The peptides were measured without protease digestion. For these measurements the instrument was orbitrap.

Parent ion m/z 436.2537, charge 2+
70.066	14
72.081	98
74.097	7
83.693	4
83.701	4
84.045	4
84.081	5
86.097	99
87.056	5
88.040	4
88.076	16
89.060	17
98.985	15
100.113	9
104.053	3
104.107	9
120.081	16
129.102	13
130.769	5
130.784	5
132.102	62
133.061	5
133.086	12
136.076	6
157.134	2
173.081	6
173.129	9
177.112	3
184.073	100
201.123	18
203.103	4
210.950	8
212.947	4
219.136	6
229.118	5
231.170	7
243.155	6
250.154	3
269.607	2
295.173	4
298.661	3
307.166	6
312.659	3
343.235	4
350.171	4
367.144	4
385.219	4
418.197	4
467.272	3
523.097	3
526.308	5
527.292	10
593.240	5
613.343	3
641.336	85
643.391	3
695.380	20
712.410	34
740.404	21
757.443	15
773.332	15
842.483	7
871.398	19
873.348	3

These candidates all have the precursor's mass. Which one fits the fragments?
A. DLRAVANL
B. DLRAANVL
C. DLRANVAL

B, that is, DLRAANVL.

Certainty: very high
Assignments: 132.102 [y(1)], 231.170 [y(2)], 643.391 [y(6)], 229.118 [b(2)], 385.219 [b(3)], 527.292 [b(5)], 641.336 [b(6)], 740.404 [b(7)], 312.659 [b(6)-NH3²⁺], 88.040 [a(1)], 201.123 [a(2)], 613.343 [a(6)], 712.410 [a(7)], 72.081 [imm V], 86.097 [imm L/I], 87.056 [imm N]